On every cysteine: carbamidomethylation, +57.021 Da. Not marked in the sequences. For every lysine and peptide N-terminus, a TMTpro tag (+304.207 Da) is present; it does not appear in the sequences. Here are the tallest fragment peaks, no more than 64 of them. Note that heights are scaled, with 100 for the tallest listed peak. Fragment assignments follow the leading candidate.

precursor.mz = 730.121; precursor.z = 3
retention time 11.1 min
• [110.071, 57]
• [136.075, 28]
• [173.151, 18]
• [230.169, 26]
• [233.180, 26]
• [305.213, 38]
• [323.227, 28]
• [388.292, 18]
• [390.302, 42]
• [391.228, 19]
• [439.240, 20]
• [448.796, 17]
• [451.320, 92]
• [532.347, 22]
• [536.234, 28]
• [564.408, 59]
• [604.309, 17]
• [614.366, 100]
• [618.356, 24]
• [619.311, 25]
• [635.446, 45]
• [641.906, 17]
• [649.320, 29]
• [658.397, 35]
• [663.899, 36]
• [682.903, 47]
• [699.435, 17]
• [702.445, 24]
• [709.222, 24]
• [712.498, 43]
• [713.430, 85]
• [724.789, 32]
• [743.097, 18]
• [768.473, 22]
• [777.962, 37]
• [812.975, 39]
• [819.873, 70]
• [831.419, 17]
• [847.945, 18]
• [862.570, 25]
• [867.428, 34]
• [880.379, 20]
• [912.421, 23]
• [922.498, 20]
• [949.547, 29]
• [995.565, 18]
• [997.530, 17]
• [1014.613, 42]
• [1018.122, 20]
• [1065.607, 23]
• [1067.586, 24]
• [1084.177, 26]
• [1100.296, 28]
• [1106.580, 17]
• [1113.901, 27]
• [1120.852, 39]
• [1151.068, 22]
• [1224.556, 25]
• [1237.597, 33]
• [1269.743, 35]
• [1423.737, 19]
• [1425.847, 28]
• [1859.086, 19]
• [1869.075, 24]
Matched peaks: 451.320 = y1, 564.408 = y2, 635.446 = y3, 862.570 = y5, 614.366 = b5^2+, 663.899 = b6^2+, 1425.847 = b7, 713.430 = b7^2+, 812.975 = b9^2+, 390.302 = a1, 305.213 = cleaved tag
Likeliest peptide: IKFDDVVQAIK
Confidence: high
Lower-ranked matches: -
Chemical formula: C83[13C]21H173N17[15N]6O26
Calculated mass: 2187.3449 Da
Intensity explained: 29%
Cleavages seen: 6 of 10
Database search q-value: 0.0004
Protein: 1-phosphatidylinositol 4,5-bisphosphate phosphodiesterase gamma-2 (PLCG2, P16885)
Organism: Homo sapiens
Neutral mass: 2187.341 Da
Order not fixed by the main ion series: I1-D5

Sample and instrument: The origin of the sample is Homo sapiens. Recorded for this sample: run type: fraction series; material: spinal cord tissue; extract: high-pH reversed-phase peptide fraction; fraction: 28. The proteins had been digested by trypsin. Data were collected with HCD fragmentation on Orbitrap Astral.